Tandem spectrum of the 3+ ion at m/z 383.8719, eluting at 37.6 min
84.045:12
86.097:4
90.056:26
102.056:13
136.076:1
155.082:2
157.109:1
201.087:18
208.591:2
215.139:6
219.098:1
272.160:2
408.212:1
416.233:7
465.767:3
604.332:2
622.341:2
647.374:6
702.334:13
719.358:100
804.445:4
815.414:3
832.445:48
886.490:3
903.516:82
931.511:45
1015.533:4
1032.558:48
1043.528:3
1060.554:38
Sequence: RAYGRDIVEA
Probability: 99%
Competing matches: none found
PTMs: none | Formula: C49H80N16O16 | Calculated mass: 1148.5938 Da | Bonds covered: 5 of 9 | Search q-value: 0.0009 | Species: Homo sapiens | Measured neutral mass: 1148.594 Da
Ions assigned:
mz,ion
84.045,imm. E-H2O
86.097,imm. L/I
90.056,y1
102.056,imm. E
136.076,imm. Y
201.087,y2-H2O
219.098,y2
408.212,b7-NH3 2+
604.332,b5
702.334,b6-NH3
719.358,b6
804.445,a7
815.414,b7-NH3
832.445,b7
903.516,a8
931.511,b8
1032.558,a9
1043.528,b9-NH3
1060.554,b9

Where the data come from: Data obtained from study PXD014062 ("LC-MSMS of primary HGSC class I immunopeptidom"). The origin of the sample is Homo sapiens. Survey of the MHC class I immunopeptidome of primary high-grade serous ovarian cancer tumors to find tumor-specific antigens, including those from non-exonic and aberrantly expressed sequences. Each tumor was analysed separately, with some tumors injected twice; there are no treatment or control groups. Recorded for this sample: material: ovarian tumor tissue; clinical group: high-grade serous ovarian carcinoma; extract: MHC class I immunoprecipitated peptides (W6/32). Enzyme: none (no digestion step). For these measurements the instrument was Q Exactive HF.